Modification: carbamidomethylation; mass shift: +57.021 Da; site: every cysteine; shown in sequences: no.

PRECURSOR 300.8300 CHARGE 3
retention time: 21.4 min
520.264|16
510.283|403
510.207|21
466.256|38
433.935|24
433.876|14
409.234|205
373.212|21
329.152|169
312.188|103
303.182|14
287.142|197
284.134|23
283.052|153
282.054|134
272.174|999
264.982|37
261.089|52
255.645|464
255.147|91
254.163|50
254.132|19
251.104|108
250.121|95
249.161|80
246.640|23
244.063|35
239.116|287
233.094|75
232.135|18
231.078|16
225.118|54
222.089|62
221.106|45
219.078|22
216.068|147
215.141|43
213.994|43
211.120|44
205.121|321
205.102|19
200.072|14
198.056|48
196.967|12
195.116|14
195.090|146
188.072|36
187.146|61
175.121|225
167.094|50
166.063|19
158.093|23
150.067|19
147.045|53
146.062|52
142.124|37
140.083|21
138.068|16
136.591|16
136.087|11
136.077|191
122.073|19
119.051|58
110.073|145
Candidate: NYITHPR (99%)
Mods: none
Calculated mass: 899.4613 Da
Matched intensity: 64%
Species: Homo sapiens
Observed mass: 899.468 Da
Order taken from the database: N1-Y2
Matched peaks: imm H at 110.073; imm Y at 136.077; y2^2 at 136.591; y1-NH3 at 158.093; y1 at 175.121; int(IT-CO) at 187.146; y3^2 at 205.121; int(TH-CO) at 211.120; int(IT) at 215.141; int(TH-H2O) at 221.106; int(TH) at 239.116; y4-H2O^2 at 246.640; a2 at 250.121; y2-H2O at 254.163; y2-NH3 at 255.147; y4^2 at 255.645; b2-NH3 at 261.089; y2 at 272.174; y5-H2O^2 at 303.182; y5^2 at 312.188; y3 at 409.234; y4 at 510.283

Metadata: The biological material was derived from Homo sapiens. Proteins were proteolysed with trypsin. Spectra were acquired by HCD fragmentation.